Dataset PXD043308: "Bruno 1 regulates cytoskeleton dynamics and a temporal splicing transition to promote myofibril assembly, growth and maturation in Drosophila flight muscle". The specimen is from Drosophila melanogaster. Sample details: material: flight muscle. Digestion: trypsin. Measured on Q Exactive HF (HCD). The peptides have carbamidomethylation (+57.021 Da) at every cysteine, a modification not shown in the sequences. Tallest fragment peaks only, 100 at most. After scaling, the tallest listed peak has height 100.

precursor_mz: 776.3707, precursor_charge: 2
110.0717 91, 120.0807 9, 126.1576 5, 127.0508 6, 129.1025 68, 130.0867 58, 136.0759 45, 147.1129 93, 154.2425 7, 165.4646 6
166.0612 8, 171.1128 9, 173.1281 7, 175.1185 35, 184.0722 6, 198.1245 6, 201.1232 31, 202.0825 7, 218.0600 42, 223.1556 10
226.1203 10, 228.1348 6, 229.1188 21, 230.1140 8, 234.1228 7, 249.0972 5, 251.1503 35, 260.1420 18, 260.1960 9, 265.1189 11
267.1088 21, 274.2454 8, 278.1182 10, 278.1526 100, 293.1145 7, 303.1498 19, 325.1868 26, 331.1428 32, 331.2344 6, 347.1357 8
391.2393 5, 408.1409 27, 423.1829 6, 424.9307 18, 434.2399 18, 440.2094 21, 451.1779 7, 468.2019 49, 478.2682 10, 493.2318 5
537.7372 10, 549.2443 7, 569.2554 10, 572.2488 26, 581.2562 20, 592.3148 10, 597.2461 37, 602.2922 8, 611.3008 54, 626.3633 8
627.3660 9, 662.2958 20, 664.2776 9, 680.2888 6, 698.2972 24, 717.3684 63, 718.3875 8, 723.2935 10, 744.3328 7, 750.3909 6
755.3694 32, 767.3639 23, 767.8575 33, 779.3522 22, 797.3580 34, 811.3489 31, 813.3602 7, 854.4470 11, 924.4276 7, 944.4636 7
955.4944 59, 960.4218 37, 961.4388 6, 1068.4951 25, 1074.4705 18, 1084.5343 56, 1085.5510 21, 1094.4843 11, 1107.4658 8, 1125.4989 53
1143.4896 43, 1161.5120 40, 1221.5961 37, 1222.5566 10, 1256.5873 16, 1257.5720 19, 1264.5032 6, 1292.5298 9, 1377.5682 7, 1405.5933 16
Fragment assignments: 147.1129 y1 | 278.1526 y2 | 391.2393 y3 | 478.2682 y4 | 592.3148 y5 | 755.3694 y6 | 854.4470 y7 | 955.4944 y8 | 1084.5343 y9 | 1221.5961 y10 | 611.3008 y10(2+) | 218.0600 b2 | 331.1428 b3 | 468.2019 b4 | 597.2461 b5 | 698.2972 b6 | 797.3580 b7 | 960.4218 b8 | 1074.4705 b9 | 537.7372 b9(2+) | 1161.5120 b10 | 581.2562 b10(2+) | 129.1025 y1-H2O | 130.0867 y1-NH3 | 260.1420 y2-H2O | 602.2922 y10-H2O(2+) | 680.2888 b6-H2O | 779.3522 b7-H2O | 1143.4896 b10-H2O | 572.2488 b10-H2O(2+) | 1256.5873 b11-H2O | 1257.5720 b11-NH3 | 303.1498 a3 | 440.2094 a4 | 767.3639 p-H2O(2+) | 767.8575 p-NH3(2+) | 171.1128 int GI | 173.1281 int TV-CO | 184.0722 int NS-H2O | 201.1232 int TV | 202.0825 int NS | 223.1556 int IH-CO | 249.0972 int HE-H2O | 251.1503 int IH | 267.1088 int HE | 493.2318 int ETVY | 110.0717 immonium H | 136.0759 immonium Y
Ranking:
#1 CGIHETVYNSIMK (confident, 99%)
Modified residues: only the fixed ones; Chemical formula: C66H106N18O21S2; Precursor error: +3.0 ppm; Intensity explained: 68%; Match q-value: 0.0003; Order not shown by the fragments: C1-G2